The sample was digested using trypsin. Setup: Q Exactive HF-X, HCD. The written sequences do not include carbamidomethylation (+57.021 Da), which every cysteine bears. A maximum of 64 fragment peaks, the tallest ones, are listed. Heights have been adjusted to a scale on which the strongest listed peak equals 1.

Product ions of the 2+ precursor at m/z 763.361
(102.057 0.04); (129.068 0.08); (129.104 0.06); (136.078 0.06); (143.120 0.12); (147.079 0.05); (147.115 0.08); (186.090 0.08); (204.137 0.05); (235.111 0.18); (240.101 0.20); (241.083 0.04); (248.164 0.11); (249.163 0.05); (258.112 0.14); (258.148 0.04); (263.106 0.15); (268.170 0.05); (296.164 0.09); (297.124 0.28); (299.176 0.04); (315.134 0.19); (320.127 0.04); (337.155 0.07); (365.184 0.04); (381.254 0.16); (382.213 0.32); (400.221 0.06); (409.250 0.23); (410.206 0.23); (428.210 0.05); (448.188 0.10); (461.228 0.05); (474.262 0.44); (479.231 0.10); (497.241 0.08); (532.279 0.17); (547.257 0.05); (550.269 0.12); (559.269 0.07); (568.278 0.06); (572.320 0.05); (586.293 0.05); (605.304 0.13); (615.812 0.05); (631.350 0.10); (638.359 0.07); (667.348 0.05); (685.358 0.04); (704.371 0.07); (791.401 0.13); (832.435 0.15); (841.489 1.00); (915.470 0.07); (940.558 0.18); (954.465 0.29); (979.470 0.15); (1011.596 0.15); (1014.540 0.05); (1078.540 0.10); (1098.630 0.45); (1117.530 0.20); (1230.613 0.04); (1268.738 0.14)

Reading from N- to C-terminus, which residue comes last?
That is lysine (K).

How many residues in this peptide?
Residue count: 14.

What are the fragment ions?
[(102.057, "immonium E"), (129.104, "y1-H2O"), (147.115, "y1"), (235.111, "a2"), (248.164, "y2"), (263.106, "b2"), (320.127, "b3"), (448.188, "b4"), (474.262, "y4"), (547.257, "b5"), (605.304, "y5"), (704.371, "y6"), (832.435, "y8"), (915.470, "y9-CH4SO"), (979.470, "y9"), (1014.540, "y10-CH4SO"), (1078.540, "y10")]

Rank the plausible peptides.
DFGQVM[Oxidation]GAVMPETK
Confidence: probable
Also possible: none found
Looks chimeric with: EQGISAVPIVAQEGK, 2+, precursor 763.43. Ions: y2 204.137, b2 258.112, b3 315.134, y5 532.279, b6 586.293, y6 631.350, b7 685.358, y8 841.489, y9 940.558, y10 1011.596, y11 1098.630, y13 1268.738